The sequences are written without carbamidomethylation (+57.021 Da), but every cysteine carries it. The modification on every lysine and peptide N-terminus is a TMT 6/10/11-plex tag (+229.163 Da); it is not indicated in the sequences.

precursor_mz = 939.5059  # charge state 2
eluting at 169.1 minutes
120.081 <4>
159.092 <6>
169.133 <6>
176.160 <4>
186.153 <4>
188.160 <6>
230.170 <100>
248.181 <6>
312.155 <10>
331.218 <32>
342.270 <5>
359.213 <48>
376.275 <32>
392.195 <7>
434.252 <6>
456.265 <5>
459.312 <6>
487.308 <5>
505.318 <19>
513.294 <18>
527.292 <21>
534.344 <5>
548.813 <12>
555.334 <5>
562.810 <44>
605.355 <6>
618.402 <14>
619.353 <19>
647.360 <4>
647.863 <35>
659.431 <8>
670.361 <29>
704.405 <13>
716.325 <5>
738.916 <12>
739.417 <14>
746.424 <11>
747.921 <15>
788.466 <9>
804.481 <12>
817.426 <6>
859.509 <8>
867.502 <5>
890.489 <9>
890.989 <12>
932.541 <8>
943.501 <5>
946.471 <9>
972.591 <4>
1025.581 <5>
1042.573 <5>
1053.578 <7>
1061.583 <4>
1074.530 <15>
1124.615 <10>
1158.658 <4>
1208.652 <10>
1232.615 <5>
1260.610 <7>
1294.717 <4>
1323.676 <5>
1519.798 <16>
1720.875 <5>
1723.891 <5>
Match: EPVDFEQWIEK [99%]
Mods: only the fixed ones
Calculated monoisotopic mass: 1876.9977 Da
Bond coverage: 10 of 10
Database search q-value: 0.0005
Protein match: Intraflagellar transport protein 25 homolog (IFT25, Q9Y547)
Residues whose order the peaks leave open: none
Marked peaks:
120.081 <4> [immonium F]
159.092 <6> [immonium W]
169.133 <6> [?]
176.160 <4> [?]
186.153 <4> [?]
188.160 <6> [?]
230.170 <100> [cleaved tag]
248.181 <6> [?]
312.155 <10> [internal PVD]
331.218 <32> [a1]
342.270 <5> [?]
359.213 <48> [b1]
376.275 <32> [y1]
392.195 <7> [?]
434.252 <6> [?]
456.265 <5> [b2]
459.312 <6> [?]
487.308 <5> [y2-H2O]
505.318 <19> [y2]
513.294 <18> [?]
527.292 <21> [?]
534.344 <5> [?]
548.813 <12> [?]
555.334 <5> [b3]
562.810 <44> [?]
605.355 <6> [?]
618.402 <14> [y3]
619.353 <19> [?]
647.360 <4> [?]
647.863 <35> [?]
659.431 <8> [?]
670.361 <29> [b4]
704.405 <13> [?]
716.325 <5> [internal PVDFEQ]
738.916 <12> [?]
739.417 <14> [?]
746.424 <11> [?]
747.921 <15> [?]
788.466 <9> [?]
804.481 <12> [y4]
817.426 <6> [b5]
859.509 <8> [?]
867.502 <5> [?]
890.489 <9> [?]
890.989 <12> [?]
932.541 <8> [y5]
943.501 <5> [?]
946.471 <9> [b6]
972.591 <4> [?]
1025.581 <5> [?]
1042.573 <5> [?]
1053.578 <7> [?]
1061.583 <4> [y6]
1074.530 <15> [b7]
1124.615 <10> [?]
1158.658 <4> [?]
1208.652 <10> [y7]
1232.615 <5> [a8]
1260.610 <7> [b8]
1294.717 <4> [?]
1323.676 <5> [y8]
1519.798 <16> [y10]
1720.875 <5> [?]
1723.891 <5> [?]

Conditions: Taxon: Homo sapiens. The sample: material: lung tissue; clinical group: never-smoker lung adenocarcinoma without EGFR or ALK alteration; extract: tryptic peptides, high-pH reversed-phase fraction, global proteome; fraction: 7. Enzyme: trypsin. Mass spectrometer: Q Exactive. Fragmentation method: HCD.